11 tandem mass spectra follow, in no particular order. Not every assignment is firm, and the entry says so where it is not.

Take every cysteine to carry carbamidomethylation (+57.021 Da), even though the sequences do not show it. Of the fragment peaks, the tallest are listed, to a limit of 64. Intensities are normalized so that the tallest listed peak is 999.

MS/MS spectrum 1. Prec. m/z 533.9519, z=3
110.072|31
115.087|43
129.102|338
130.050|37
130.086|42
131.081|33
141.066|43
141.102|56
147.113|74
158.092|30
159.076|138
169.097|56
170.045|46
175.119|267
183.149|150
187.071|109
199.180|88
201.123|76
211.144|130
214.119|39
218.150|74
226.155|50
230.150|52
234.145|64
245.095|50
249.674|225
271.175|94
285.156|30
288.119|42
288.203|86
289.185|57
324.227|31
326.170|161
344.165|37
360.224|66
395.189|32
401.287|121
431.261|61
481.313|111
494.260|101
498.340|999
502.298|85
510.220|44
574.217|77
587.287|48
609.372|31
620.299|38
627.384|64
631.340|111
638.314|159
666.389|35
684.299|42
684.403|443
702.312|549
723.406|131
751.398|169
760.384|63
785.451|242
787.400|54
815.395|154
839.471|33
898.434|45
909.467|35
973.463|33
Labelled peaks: 498.340 -> y4, 702.312 -> b6, 684.403 -> y6, 175.119 -> y1, 785.451 -> y7, 249.674 -> y4++, 751.398 -> b7-CH4SO, 638.314 -> b6-CH4SO, 815.395 -> b7, 183.149 -> int(PL-CO), 159.076 -> int(TG), 211.144 -> int(PL), 401.287 -> y3, 481.313 -> y4-NH3, 187.071 -> int(GE), 271.175 -> y2-NH3, 288.203 -> y2, 574.217 -> int(PM(+15.99)VDD), 627.384 -> y5, 787.400 -> a7, 245.095 -> int(PM(+15.99)), 226.155 -> b2, 587.287 -> b5, 898.434 -> b8-H2O, 141.066 -> int(TG-H2O), 288.119 -> int(TGE), 684.299 -> b6-H2O, 344.165 -> int(PM(+15.99)V), 666.389 -> y6-H2O, 909.467 -> b9-CH4SO, 131.081 -> int(TG-CO), 973.463 -> b9, 609.372 -> y5-H2O, 324.227 -> int(PLI), 158.092 -> y1-NH3
Peptide call: KPM(+15.99)VDDITGEPLIR
Confidence: confident, 99%
Formula: C69H118N18O23S
Explained intensity: 70%
Order taken from the database: K1-P2, M3-D5

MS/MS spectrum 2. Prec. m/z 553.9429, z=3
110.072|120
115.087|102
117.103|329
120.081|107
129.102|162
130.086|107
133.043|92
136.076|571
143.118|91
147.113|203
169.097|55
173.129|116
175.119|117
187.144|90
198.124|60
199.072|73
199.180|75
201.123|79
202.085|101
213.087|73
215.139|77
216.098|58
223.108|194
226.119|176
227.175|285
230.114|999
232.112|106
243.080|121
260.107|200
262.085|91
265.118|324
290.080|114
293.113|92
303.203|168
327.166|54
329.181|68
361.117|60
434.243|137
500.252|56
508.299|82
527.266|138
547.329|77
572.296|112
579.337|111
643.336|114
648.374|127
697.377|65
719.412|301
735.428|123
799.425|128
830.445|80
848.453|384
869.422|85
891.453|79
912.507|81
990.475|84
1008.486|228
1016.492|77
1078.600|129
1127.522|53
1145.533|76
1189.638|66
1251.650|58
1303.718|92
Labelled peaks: 136.076 -> imm. Y, 265.118 -> a2, 1078.600 -> y10-CH4SO, 799.425 -> y7, 735.428 -> y7-CH4SO, 110.072 -> imm. H, 175.119 -> y1, 643.336 -> y5, 572.296 -> y4, 579.337 -> y5-CH4SO, 293.113 -> b2, 1303.718 -> y12-CH4SO, 508.299 -> y4-CH4SO, 912.507 -> y8
Peptide call: YEPQTELGVAHM(+15.99)LR
Confidence: fairly confident, 90%
Formula: C72H114N20O23S
Explained intensity: 24%
Order taken from the database: Y1-E2, P3-E6, G8-V9, H11-L13
Looks chimeric with: LSNSIEFGDAVHTNR, charge 3, m/z 553.94; its peaks: 201.123 -> b2, 527.266 -> y4, 697.377 -> y6, 869.422 -> y8, 1016.492 -> y9, 1145.533 -> y10

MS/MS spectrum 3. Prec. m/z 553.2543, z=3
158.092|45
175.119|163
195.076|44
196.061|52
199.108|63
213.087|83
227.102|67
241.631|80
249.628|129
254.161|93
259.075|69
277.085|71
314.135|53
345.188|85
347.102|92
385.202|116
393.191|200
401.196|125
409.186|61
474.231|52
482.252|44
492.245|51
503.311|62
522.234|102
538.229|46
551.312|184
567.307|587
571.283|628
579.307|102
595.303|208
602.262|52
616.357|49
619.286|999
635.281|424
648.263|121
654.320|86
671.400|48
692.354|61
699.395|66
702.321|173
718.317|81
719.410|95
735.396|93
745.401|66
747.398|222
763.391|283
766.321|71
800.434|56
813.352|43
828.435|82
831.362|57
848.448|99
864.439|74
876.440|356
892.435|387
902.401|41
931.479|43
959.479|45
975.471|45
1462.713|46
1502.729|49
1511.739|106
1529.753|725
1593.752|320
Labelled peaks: 619.286 -> y5, 567.307 -> a5, 892.435 -> b8, 763.391 -> b7, 595.303 -> b5, 393.191 -> y3, 702.321 -> y6-CH4SO, 175.119 -> y1, 249.628 -> b4++, 401.196 -> b3, 522.234 -> y4, 735.396 -> a7, 828.435 -> b8-CH4SO, 864.439 -> a8, 766.321 -> y6, 699.395 -> b7-CH4SO, 692.354 -> b6, 831.362 -> y7-CH4SO, 314.135 -> int(PES), 602.262 -> y5-NH3, 492.245 -> int(PPPAE), 616.357 -> int(PRPPPA), 158.092 -> y1-NH3, 975.471 -> b9-CH4SO, 902.401 -> y8-CH4SO
Peptide call: M(+15.99)PRPPPAEM(+15.99)PESMR
Confidence: confident, 98%
Formula: C68H112N20O22S3
Explained intensity: 45%
Order taken from the database: M1-R3, S12-M13

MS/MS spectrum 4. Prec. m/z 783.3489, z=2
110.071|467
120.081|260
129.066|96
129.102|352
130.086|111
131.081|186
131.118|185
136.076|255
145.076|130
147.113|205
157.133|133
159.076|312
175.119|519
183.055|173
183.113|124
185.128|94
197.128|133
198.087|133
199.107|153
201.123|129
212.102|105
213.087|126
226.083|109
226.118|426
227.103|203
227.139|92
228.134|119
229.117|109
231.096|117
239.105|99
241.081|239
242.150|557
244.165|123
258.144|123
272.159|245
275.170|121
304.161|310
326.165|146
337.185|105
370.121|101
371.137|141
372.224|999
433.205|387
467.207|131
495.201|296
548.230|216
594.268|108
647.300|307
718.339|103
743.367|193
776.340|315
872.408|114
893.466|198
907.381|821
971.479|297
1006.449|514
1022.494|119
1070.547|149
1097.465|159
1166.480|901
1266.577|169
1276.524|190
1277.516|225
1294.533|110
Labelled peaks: 1166.480 -> y9, 907.381 -> y7, 175.119 -> y1, 1006.449 -> y8, 433.205 -> y3, 776.340 -> y6, 159.076 -> b2, 304.161 -> y2, 647.300 -> y5, 272.159 -> b3, 1277.516 -> y10-NH3, 548.230 -> y4, 1276.524 -> y10-H2O, 131.081 -> a2, 244.165 -> a3, 1294.533 -> y10
Peptide call: SALQCVMEVDEER
Confidence: confident, 99%
Formula: C62H104N18O25S2
Explained intensity: 38%
Order taken from the database: S1-A2

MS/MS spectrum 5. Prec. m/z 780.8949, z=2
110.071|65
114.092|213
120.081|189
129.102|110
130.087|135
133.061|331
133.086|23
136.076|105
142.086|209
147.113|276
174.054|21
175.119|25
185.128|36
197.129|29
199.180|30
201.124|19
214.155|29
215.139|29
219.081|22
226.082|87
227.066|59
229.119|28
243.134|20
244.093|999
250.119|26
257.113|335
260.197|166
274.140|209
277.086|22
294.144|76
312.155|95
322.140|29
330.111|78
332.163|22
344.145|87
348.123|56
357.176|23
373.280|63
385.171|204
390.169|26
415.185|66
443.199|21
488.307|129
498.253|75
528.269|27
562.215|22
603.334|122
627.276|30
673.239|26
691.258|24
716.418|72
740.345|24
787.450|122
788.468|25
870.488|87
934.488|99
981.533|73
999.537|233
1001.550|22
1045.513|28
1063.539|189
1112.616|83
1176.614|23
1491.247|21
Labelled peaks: 244.093 -> int(DQ), 257.113 -> b2, 147.113 -> y1, 999.537 -> y9-CH4SO, 114.092 -> a1, 142.086 -> b1, 385.171 -> b3, 1063.539 -> y9, 260.197 -> y2, 130.087 -> y1-NH3, 488.307 -> y4, 603.334 -> y5, 787.450 -> y7, 129.102 -> y1-H2O, 934.488 -> y8, 344.145 -> int(LDD), 870.488 -> y8-CH4SO, 1112.616 -> y10-CH4SO, 330.111 -> int(EM(+15.99)A-H2O), 498.253 -> b4, 716.418 -> y6, 415.185 -> int(ALDD), 373.280 -> y3, 348.123 -> int(EM(+15.99)A), 185.128 -> int(AL), 215.139 -> int(IE-CO), 1045.513 -> y9-H2O, 229.119 -> a2, 390.169 -> int(IEM(+15.99)), 1176.614 -> y10, 357.176 -> a3, 277.086 -> int(EM(+15.99)), 332.163 -> int(M(+15.99)AL), 219.081 -> int(M(+15.99)A), 243.134 -> int(IE)
Peptide call: (+42.01)-VDQIEM(+15.99)ALDDIIK
Confidence: confident, 99%
Formula: C67H113N15O25S
Explained intensity: 72%
Order taken from the database: none

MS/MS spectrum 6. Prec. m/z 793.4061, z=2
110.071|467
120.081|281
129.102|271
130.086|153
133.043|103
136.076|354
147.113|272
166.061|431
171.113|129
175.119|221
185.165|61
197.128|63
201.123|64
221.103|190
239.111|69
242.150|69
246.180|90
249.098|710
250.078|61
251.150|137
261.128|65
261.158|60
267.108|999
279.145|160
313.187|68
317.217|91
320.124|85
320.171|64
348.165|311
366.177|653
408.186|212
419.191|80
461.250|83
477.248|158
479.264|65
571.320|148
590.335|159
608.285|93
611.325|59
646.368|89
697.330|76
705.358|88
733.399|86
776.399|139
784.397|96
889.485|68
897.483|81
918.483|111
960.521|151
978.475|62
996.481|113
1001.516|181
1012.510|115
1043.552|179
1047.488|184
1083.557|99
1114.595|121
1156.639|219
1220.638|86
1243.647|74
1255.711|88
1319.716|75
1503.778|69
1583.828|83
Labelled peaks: 267.108 -> b2, 249.098 -> b2-H2O, 366.177 -> b3, 110.071 -> imm. H, 348.165 -> b3-H2O, 147.113 -> y1, 129.102 -> y1-H2O, 1156.639 -> y11-CH4SO, 1043.552 -> y10-CH4SO, 590.335 -> y5, 477.248 -> y4, 130.086 -> y1-NH3, 960.521 -> y9, 776.399 -> y7, 171.113 -> int(AV), 996.481 -> b9, 133.043 -> imm. C(cam), 784.397 -> precursor-H2O++, 608.285 -> b5-H2O, 317.217 -> y3, 246.180 -> y2, 705.358 -> y6, 1255.711 -> y12-CH4SO, 1220.638 -> y11, 461.250 -> b4-H2O, 697.330 -> b6, 1319.716 -> y12, 239.111 -> a2, 889.485 -> y8, 479.264 -> b4, 261.128 -> int(LM(+15.99)), 978.475 -> b9-H2O
Peptide call: EHVLM(+15.99)ALADLCAVK
Confidence: confident, 99%
Formula: C68H116N18O21S2
Explained intensity: 61%
Order taken from the database: E1-H2

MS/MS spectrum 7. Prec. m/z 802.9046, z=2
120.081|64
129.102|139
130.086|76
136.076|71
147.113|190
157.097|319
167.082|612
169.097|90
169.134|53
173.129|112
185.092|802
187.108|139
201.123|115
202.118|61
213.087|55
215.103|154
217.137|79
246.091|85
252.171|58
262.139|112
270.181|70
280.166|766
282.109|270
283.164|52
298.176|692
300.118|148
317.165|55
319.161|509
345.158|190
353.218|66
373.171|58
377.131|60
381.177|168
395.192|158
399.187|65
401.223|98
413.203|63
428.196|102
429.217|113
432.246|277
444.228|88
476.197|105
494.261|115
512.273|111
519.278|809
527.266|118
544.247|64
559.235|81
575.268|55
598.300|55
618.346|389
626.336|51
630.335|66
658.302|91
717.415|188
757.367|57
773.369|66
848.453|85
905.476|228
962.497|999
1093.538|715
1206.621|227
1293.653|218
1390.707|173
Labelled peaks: 962.497 -> y10, 519.278 -> y5, 185.092 -> int(PS), 280.166 -> int(PSL-H2O), 1093.538 -> y11, 298.176 -> int(PSL), 167.082 -> int(PS-H2O), 319.161 -> y3, 618.346 -> y6, 157.097 -> int(PS-CO), 432.246 -> y4, 282.109 -> int(DPS-H2O), 905.476 -> y9, 1206.621 -> y12, 1293.653 -> y13, 345.158 -> int(GGMV), 147.113 -> y1, 717.415 -> y7, 1390.707 -> y14, 381.177 -> b4-H2O, 215.103 -> b2, 300.118 -> int(DPS), 129.102 -> y1-H2O, 187.108 -> a2, 494.261 -> b5-H2O, 201.123 -> int(SL), 429.217 -> int(PSLM), 262.139 -> y2, 173.129 -> int(SL-CO), 512.273 -> b5, 246.091 -> int(MGG), 848.453 -> y8, 130.086 -> y1-NH3, 399.187 -> b4, 413.203 -> int(DPSL), 377.131 -> int(MGGM), 373.171 -> int(SIGD), 213.087 -> int(DP)
Peptide call: VDPSLMGGMVVSIGDK
Confidence: confident, 99%
Formula: C68H117N17O23S2
Explained intensity: 84%
Order taken from the database: V1-D2

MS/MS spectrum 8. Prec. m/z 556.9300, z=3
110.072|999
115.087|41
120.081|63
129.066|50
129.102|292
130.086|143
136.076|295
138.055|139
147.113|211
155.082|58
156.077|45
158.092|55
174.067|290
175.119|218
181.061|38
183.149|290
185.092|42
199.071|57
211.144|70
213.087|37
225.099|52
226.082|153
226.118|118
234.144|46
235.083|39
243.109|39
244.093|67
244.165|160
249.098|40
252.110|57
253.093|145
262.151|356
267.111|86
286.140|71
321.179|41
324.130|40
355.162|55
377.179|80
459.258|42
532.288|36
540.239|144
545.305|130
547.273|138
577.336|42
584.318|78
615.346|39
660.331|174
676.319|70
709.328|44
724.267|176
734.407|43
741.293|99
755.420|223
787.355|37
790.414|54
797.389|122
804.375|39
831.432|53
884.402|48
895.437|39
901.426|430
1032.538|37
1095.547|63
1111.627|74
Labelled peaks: 110.072 -> imm. H, 129.102 -> y1-H2O, 147.113 -> y1, 660.331 -> y12++, 253.093 -> b2, 130.086 -> y1-NH3, 225.099 -> a2, 235.083 -> b2-H2O
Peptide call: HDPPPPPNACVEPNK
Confidence: tentative, 60%

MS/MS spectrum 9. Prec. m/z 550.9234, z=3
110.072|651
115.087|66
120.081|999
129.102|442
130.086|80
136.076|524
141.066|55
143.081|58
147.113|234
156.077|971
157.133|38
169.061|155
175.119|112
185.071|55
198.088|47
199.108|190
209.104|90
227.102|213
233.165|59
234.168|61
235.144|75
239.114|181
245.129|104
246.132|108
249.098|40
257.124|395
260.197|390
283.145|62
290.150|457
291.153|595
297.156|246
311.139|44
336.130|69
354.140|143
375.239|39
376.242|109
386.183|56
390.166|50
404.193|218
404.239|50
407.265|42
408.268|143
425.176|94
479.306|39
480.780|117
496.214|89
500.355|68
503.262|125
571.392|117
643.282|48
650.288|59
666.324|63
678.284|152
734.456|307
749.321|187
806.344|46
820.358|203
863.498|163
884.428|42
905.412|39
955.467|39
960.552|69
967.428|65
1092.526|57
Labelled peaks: 120.081 -> imm. F, 110.072 -> imm. H, 136.076 -> imm. Y, 129.102 -> y1-H2O, 147.113 -> y1, 425.176 -> b4, 209.104 -> b2, 496.214 -> b5, 130.086 -> y1-NH3
Peptide call: HASEAGYVFDPAMQK
Confidence: tentative, 45%

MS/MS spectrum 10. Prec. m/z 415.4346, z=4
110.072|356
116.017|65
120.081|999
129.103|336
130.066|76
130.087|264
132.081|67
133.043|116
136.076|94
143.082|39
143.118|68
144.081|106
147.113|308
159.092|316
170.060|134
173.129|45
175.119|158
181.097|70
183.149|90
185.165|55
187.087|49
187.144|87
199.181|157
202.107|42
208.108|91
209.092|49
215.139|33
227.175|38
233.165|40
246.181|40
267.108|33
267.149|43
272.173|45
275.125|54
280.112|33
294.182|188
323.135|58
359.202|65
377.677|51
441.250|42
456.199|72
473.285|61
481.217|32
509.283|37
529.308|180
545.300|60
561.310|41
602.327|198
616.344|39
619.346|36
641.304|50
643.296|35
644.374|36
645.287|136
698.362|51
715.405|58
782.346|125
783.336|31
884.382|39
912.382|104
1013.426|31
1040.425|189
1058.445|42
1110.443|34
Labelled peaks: 120.081 -> imm. F, 110.072 -> imm. H, 129.103 -> y1-H2O, 159.092 -> imm. W, 147.113 -> y1, 130.087 -> y1-NH3, 1040.425 -> b8-H2O, 294.182 -> y2, 645.287 -> b5-H2O, 782.346 -> b6-H2O, 133.043 -> imm. C(cam), 912.382 -> b7-NH3, 208.108 -> b2-H2O, 456.199 -> b7-H2O++, 323.135 -> b3-NH3, 275.125 -> int(HH), 209.092 -> b2-NH3, 1058.445 -> b8, 441.250 -> y3, 267.108 -> int(HE), 783.336 -> b6-NH3
Peptide call: QPNWHHEECFFK
Confidence: fairly confident, 90%
Formula: C76H99N21O20S
Explained intensity: 58%
Order taken from the database: Q1-E8

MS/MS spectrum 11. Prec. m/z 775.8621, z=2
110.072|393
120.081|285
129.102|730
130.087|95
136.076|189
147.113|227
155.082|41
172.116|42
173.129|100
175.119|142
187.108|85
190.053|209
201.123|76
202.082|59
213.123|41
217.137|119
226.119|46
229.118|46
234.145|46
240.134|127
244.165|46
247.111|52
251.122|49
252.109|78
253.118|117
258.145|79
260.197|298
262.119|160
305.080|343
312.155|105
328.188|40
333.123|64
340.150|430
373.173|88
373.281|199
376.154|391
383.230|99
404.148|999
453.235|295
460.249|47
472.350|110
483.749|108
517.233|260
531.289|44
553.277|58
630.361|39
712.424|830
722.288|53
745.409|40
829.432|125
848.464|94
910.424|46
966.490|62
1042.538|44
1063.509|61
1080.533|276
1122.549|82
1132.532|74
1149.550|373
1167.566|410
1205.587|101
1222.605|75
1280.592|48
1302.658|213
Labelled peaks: 1167.566 -> b10, 110.072 -> imm. H, 1149.550 -> b10-H2O, 120.081 -> imm. F, 1080.533 -> b9, 240.134 -> b2-H2O, 829.432 -> b7, 253.118 -> y2, 483.749 -> b8++, 373.173 -> b3, 258.145 -> b2, 333.123 -> int(NSM), 966.490 -> b8, 1063.509 -> b9-NH3, 722.288 -> y6, 1280.592 -> b11-H2O
Peptide call: KEDIETLHNSMFS
Confidence: confident, 99%
Formula: C66H103N17O24S
Explained intensity: 25%
Order taken from the database: K1-E2, I4-L7, F12-S13

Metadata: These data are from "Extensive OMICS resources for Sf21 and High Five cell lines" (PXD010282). Species in the dataset: Spodoptera frugiperda and Trichoplusia ni. The digest was prepared with trypsin. The software merged each recognised isotope cluster into one peak at charge 1.